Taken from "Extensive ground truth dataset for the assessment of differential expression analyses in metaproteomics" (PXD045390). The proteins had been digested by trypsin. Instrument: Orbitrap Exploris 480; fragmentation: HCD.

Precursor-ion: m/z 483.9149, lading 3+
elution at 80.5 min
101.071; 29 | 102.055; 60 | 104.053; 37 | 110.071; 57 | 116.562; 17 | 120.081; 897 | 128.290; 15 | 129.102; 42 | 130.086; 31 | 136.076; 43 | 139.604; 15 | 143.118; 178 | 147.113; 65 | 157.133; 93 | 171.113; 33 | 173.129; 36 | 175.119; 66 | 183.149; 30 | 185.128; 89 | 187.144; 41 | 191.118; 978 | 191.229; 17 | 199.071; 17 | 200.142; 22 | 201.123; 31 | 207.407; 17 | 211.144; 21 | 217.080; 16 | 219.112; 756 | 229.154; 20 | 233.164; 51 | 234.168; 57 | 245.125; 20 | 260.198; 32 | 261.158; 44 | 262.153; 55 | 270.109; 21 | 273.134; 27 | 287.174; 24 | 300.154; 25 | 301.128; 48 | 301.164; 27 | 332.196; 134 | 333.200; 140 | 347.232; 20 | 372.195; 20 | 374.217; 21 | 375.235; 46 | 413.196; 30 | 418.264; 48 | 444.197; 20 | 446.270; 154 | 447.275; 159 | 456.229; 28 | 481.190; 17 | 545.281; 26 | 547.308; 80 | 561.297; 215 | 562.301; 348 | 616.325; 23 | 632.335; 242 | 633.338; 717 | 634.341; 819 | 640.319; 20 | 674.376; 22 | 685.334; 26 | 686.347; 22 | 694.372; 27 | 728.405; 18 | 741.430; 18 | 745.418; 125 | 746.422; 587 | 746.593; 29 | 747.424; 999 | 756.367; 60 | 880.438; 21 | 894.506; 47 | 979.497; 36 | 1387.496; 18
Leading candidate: GLYHVDAFEASLK (prob. 99%)
Modifications: none | Molecular formula: C67H100N16O20 | Bonds covered: 10 of 12 | Residues the ladder does not order: G1-L2, Y3-H4
Peaks accounted for:
mz,ion
147.113,y1
260.198,y2
347.232,y3
418.264,y4
547.308,y5
694.372,y6
880.438,y8
979.497,y9
640.319,y11^2+
171.113,b2
685.334,b6
756.367,b7
129.102,y1-18
130.086,y1-17
201.123,y4-17^2+
143.118,a2
102.055,immonium E
110.071,immonium H
120.081,immonium F
136.076,immonium Y